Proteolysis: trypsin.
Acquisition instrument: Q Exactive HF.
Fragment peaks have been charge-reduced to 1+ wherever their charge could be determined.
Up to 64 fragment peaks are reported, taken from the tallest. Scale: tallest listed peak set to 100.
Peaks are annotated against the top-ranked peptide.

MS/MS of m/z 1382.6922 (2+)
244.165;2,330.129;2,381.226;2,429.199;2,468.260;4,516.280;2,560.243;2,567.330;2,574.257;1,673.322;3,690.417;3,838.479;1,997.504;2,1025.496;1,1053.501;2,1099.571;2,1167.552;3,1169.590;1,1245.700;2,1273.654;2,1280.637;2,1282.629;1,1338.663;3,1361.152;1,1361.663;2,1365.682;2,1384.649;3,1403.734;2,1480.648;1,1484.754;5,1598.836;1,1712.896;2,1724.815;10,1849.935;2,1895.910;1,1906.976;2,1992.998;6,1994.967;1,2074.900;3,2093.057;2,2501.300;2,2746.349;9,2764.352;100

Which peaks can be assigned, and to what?
y_2 +PK 244.17, y_3 +H 381.23, y_4 +S 468.26, y_5 +V 567.33, y_8 +SAL 838.48, y_14 1484.75, y_19 1993.00, b_3 +VDD 330.13, b_4 +V 429.20, b_5 +M 560.24, b_6 +L 673.32, b_10 1053.50, b_11 +N 1167.55, b_12 +I 1280.64

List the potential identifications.
VDDVMLVSGHNISTTEVESALVSHPK, probability 99%

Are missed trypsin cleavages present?
None were missed.

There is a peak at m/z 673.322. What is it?
The peak at m/z 673.322 is the ion b_6, which here means the first 6 residues (VDDVML), charge 1+.

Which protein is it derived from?
Acetyl-coenzyme A synthetase (acsA2, A0ABY3Z215), residues 536 to 561.